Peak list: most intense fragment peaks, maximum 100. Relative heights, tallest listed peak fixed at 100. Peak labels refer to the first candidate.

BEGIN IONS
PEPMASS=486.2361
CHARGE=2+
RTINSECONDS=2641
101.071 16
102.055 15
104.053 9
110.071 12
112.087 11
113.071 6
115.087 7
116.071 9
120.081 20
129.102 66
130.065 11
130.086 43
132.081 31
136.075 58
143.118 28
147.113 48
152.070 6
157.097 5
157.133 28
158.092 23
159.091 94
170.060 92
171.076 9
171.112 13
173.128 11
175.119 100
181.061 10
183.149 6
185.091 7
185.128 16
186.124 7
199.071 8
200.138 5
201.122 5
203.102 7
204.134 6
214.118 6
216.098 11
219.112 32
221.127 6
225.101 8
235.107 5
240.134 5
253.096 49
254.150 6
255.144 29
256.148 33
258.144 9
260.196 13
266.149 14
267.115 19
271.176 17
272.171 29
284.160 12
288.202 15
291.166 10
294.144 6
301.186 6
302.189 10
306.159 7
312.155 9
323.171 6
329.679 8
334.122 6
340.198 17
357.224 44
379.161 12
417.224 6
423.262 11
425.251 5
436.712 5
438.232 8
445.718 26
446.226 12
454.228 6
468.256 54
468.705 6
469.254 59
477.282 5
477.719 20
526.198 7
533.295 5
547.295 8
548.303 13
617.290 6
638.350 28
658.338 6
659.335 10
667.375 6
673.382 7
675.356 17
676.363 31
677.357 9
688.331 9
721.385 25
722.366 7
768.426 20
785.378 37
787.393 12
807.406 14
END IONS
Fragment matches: 159.09 imm. W, 129.10 y1-18, 136.08 imm. Y, 147.11 y1, 130.09 y1-17, 785.38 y6, 638.35 y5, 721.39 y6-64, 477.72 precursor-17^2, 101.07 imm. Q, 260.20 y2, 379.16 int(SQY), 423.26 y3, 104.05 imm. M, 526.20 int(M[Oxidation]SQY), 334.12 b2
Putative peptide: WM[Oxidation]SQYIK
Match confidence: 98%
Chemical formula: C45H66N10O12S
Matched intensity: 27%
Precursor neutral mass: 970.458 Da

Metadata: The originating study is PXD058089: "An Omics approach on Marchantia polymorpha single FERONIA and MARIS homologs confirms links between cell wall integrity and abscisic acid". The analysed material came from Marchantia polymorpha. Enzyme: trypsin. Instrument: Q Exactive Plus, HCD.